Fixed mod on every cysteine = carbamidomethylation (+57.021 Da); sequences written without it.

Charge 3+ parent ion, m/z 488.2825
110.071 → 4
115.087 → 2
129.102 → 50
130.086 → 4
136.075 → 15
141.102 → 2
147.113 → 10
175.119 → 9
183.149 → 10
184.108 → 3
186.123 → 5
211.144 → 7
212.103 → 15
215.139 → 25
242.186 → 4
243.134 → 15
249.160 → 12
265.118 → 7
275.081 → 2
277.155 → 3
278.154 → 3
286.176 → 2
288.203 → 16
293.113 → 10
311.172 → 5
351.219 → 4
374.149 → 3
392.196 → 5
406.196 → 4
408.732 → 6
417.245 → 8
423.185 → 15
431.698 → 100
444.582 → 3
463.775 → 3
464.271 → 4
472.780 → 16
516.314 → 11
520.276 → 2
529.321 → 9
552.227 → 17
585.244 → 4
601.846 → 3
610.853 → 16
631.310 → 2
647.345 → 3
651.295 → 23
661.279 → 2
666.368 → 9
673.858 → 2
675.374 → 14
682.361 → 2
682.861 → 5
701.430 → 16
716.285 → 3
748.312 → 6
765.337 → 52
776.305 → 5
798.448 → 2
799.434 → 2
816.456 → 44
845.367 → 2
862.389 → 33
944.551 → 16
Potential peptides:
* IEYIKDGKVEIR (0.99)
Formula: C66H111N17O20
Precursor error: +4.5 ppm
Intensity explained: 38%
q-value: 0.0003
Ion assignments: imm(Y) 136.075, y(1) 175.119, a(2) 215.139, b(2) 243.134, y(2) 288.203, y(6)++ 351.219, b(3) 406.196, y(7)++ 408.732, y(3) 417.245, y(8)-H2O++ 463.775, y(8)-NH3++ 464.271, y(8)++ 472.780, y(4) 516.314, internal YIKD 520.276, y(9)++ 529.321, y(10)-H2O++ 601.846, y(10)++ 610.853, y(11)-H2O++ 666.368, y(11)++ 675.374, y(6) 701.430, y(7)-H2O 798.448, y(7)-NH3 799.434, y(7) 816.456, y(8) 944.551

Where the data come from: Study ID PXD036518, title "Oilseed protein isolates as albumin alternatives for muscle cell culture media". The study tests bulk oilseed protein isolates from rapeseed, cottonseed and soybean as cheap replacements for recombinant albumin in serum-free media for bovine muscle stem cells. The isolates were characterized by shotgun proteomics to relate their protein composition to their function in culture. Conditions of this sample: organism: Brassica napus; material: rapeseed protein isolate; extract: alkaline extraction, acid precipitation, soluble at pH 7.2, ultrafiltration 3 kDa. The peptides result from digestion with trypsin. The measurements used Orbitrap Exploris 480 as the mass spectrometer and HCD for fragmentation.